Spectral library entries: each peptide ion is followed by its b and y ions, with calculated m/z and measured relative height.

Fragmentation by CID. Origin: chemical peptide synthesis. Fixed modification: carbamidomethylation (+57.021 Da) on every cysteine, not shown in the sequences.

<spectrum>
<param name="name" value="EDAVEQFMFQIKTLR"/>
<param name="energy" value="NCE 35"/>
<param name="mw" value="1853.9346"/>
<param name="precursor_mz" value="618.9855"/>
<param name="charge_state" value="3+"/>
<mz>259.176 316.114 379.748 415.182 453.282 518.802 544.225 592.336 656.366 720.887 770.421 805.940</mz>
<rel>0.010 0.030 0.030 0.010 0.110 0.110 0.010 0.320 0.370 1.000 0.100 0.080</rel>
<ann>"y_4²⁺" "b_3" "y_6²⁺" "b_4" "y_7²⁺" "y_8²⁺" "b_5" "y_9²⁺" "y_10²⁺" "y_11²⁺" "y_12²⁺" "y_13²⁺"</ann>
</spectrum>

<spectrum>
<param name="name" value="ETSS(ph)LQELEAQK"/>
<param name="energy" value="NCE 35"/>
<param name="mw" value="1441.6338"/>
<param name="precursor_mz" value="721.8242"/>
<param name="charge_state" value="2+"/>
<mz>231.098 275.171 346.208 475.251 563.263 588.335 598.212 606.779 657.303 845.436 855.313 958.520 968.397 1097.440 1168.477 1212.551 1296.536</mz>
<rel>0.010 0.090 0.530 1.000 0.070 0.600 0.030 0.030 0.070 0.620 0.030 0.130 0.050 0.070 0.030 0.050 0.060</rel>
<ann>"b_2" "y_2" "y_3" "y_4" "y_9²⁺" "y_5" "b_5" "y_10²⁺" "y_11²⁺" "y_7" "b_7" "y_8" "b_8" "b_9" "b_10" "y_10" "b_11"</ann>
</spectrum>

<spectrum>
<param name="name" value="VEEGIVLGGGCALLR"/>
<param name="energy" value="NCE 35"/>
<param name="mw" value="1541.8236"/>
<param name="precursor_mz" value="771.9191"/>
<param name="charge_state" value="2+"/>
<mz>288.203 358.161 401.287 402.213 415.182 458.755 472.324 508.289 528.266 564.832 593.342 627.335 632.355 657.864 689.376 722.385 740.419 746.398 797.440 803.419 854.462 911.483 916.503 1015.572 1071.514 1128.656 1142.551 1185.677 1255.635 1314.720 1368.719</mz>
<rel>0.040 0.030 0.060 0.020 0.030 0.020 0.050 0.010 0.120 0.020 0.030 0.210 0.070 0.120 0.140 0.090 0.450 0.330 0.110 1.000 0.080 0.050 0.580 0.490 0.050 0.040 0.050 0.040 0.080 0.020 0.090</rel>
<ann>"y_2" "b_3" "y_3" "y_8²⁺" "b_4" "y_9²⁺" "y_4" "y_10²⁺" "b_5" "y_11²⁺" "y_12²⁺" "b_6" "y_5" "y_13²⁺" "y_6" "y_14²⁺" "b_7" "y_7" "b_8" "y_8" "b_9" "b_10" "y_9" "y_10" "b_11" "y_11" "b_12" "y_12" "b_13" "y_13" "b_14"</ann>
</spectrum>

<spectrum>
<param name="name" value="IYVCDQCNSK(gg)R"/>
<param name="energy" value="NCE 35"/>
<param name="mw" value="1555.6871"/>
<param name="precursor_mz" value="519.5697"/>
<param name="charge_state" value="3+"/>
<mz>277.155 376.223 453.714 504.289 511.228 536.254 591.243 618.332 640.777 651.281 722.309 778.362 779.339</mz>
<rel>0.170 0.040 0.030 0.030 0.030 0.010 0.180 0.040 1.000 0.020 0.300 0.010 0.010</rel>
<ann>"b_2" "b_3" "y_6²⁺" "y_3" "y_7²⁺" "b_4" "y_8²⁺" "y_4" "y_9²⁺" "b_5" "y_10²⁺" "y_5" "b_6"</ann>
</spectrum>

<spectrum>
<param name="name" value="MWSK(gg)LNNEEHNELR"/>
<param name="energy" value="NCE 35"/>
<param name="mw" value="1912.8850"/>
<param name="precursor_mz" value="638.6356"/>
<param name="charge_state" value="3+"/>
<mz>288.203 318.127 334.677 399.199 405.159 417.246 463.720 520.741 531.289 577.763 623.780 668.347 692.309 749.331 755.374 760.381 797.390 798.890 813.852 870.394 874.424 891.930</mz>
<rel>0.060 0.080 0.010 0.010 0.010 0.010 0.010 0.050 0.040 0.100 0.030 0.030 0.010 0.010 0.150 0.020 0.040 1.000 0.040 0.020 0.020 0.210</rel>
<ann>"y_2" "b_2" "y_5²⁺" "y_6²⁺" "b_3" "y_3" "y_7²⁺" "y_8²⁺" "y_4" "y_9²⁺" "b_9²⁺" "y_5" "b_10²⁺" "b_11²⁺" "y_11²⁺" "b_5" "y_6" "y_12²⁺" "b_12²⁺" "b_13²⁺" "b_6" "y_13²⁺"</ann>
</spectrum>

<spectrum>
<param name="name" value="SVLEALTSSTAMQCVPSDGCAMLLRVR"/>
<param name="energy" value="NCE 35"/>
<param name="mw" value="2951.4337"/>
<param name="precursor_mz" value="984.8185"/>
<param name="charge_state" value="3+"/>
<mz>300.192 429.234 430.288 500.271 538.297 595.810 613.356 639.326 687.853 714.403 737.387 787.497 801.435 817.402 858.534 881.431 888.467 946.952 1032.994 1060.552 1075.586 1076.510 1120.026 1170.550 1190.613 1191.593 1227.092 1262.611 1319.651 1327.132 1340.134 1374.698 1383.674 1389.668 1479.682 1578.750</mz>
<rel>0.010 0.030 0.010 0.030 0.120 0.060 0.060 0.020 1.000 0.060 0.140 0.020 0.050 0.190 0.010 0.190 0.050 0.400 0.290 0.020 0.090 0.480 0.590 0.740 0.010 0.050 0.330 0.230 0.040 0.050 0.030 0.030 0.080 0.030 0.020 0.110</rel>
<ann>"b_3" "b_4" "y_3" "b_5" "y_9²⁺" "y_10²⁺" "b_6" "y_11²⁺" "y_12²⁺" "b_7" "y_13²⁺" "y_6" "b_8" "y_14²⁺" "y_7" "y_15²⁺" "b_9" "y_16²⁺" "y_18²⁺" "b_11" "y_9" "y_19²⁺" "y_20²⁺" "y_21²⁺" "y_10" "b_12" "y_22²⁺" "y_23²⁺" "b_13" "y_24²⁺" "b_25²⁺" "y_12" "y_25²⁺" "b_26²⁺" "b_14" "b_15"</ann>
</spectrum>

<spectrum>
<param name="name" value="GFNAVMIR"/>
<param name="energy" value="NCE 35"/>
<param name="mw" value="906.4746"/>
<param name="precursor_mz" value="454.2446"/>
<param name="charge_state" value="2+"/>
<mz>175.119 205.097 259.660 288.203 295.178 319.140 352.200 390.177 419.243 425.734 489.246 518.312 589.349 620.286 703.392 733.370</mz>
<rel>0.160 0.220 0.020 0.260 0.020 0.140 0.350 0.710 0.790 0.090 0.430 1.000 0.450 0.230 0.780 0.180</rel>
<ann>"y_1" "b_2" "y_4²⁺" "y_2" "y_5²⁺" "b_3" "y_6²⁺" "b_4" "y_3" "y_7²⁺" "b_5" "y_4" "y_5" "b_6" "y_6" "b_7"</ann>
</spectrum>

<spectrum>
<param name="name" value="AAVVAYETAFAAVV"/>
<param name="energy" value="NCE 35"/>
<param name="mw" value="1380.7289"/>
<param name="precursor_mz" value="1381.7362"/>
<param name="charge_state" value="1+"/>
<mz>876.446 1023.515 1094.552 1165.589 1264.657</mz>
<rel>0.030 0.100 0.190 0.490 1.000</rel>
<ann>"b_9" "b_10" "b_11" "b_12" "b_13"</ann>
</spectrum>

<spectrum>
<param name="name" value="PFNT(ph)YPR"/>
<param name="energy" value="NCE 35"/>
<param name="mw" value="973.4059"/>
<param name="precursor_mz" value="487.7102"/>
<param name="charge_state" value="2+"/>
<mz>175.119 245.128 272.172 359.171 365.650 435.235 439.184 540.185 703.249 730.292 877.360</mz>
<rel>0.030 0.110 0.110 0.130 0.010 0.230 1.000 0.020 0.010 0.070 0.030</rel>
<ann>"y_1" "b_2" "y_2" "b_3" "y_5²⁺" "y_3" "y_6²⁺" "b_4" "b_5" "y_5" "y_6"</ann>
</spectrum>

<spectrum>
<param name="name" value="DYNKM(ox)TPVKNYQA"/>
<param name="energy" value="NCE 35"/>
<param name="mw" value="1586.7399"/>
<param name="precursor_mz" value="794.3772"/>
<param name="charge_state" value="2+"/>
<mz>279.098 381.177 393.140 495.220 521.235 534.263 598.311 604.292 623.315 655.332 668.271 685.824 722.383 736.864 749.853 769.319 819.436 920.484 965.440 1067.519 1093.535 1195.614 1207.578 1370.641</mz>
<rel>0.056 0.083 0.056 0.056 0.111 0.111 0.167 0.111 0.472 0.278 0.222 0.278 0.056 1.000 0.583 0.472 0.639 0.361 0.389 0.306 0.389 0.056 0.083 0.250</rel>
<ann>"b_2" "y_3" "b_3" "y_4" "b_4" "y_9²⁺" "y_10²⁺" "b_10²⁺" "y_5" "y_11²⁺" "b_5" "b_11²⁺" "y_6" "y_12²⁺" "b_12²⁺" "b_6" "y_7" "y_8" "b_8" "y_9" "b_9" "y_10" "b_10" "b_11"</ann>
</spectrum>

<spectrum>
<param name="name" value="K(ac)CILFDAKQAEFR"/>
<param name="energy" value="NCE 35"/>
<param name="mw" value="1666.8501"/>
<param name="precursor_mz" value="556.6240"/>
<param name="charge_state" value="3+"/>
<mz>175.119 322.187 325.666 331.143 352.694 389.714 425.233 444.228 451.230 482.746 522.267 573.802 609.321 612.822 650.326 669.364 673.842 704.380 749.380 778.421 819.407 849.458 890.444 964.485 1018.539 1111.553</mz>
<rel>0.010 0.340 0.020 0.160 0.050 0.070 1.000 0.230 0.060 0.080 0.220 0.020 0.020 0.430 0.420 0.810 0.100 0.080 0.230 0.040 0.350 0.030 0.070 0.020 0.040 0.010</rel>
<ann>"y_1" "y_2" "y_5²⁺" "b_2" "b_5²⁺" "y_6²⁺" "y_7²⁺" "b_3" "y_3" "y_8²⁺" "y_4" "b_9²⁺" "b_10²⁺" "y_10²⁺" "y_5" "y_11²⁺" "b_11²⁺" "b_5" "y_12²⁺" "y_6" "b_6" "y_7" "b_7" "y_8" "b_8" "y_9"</ann>
</spectrum>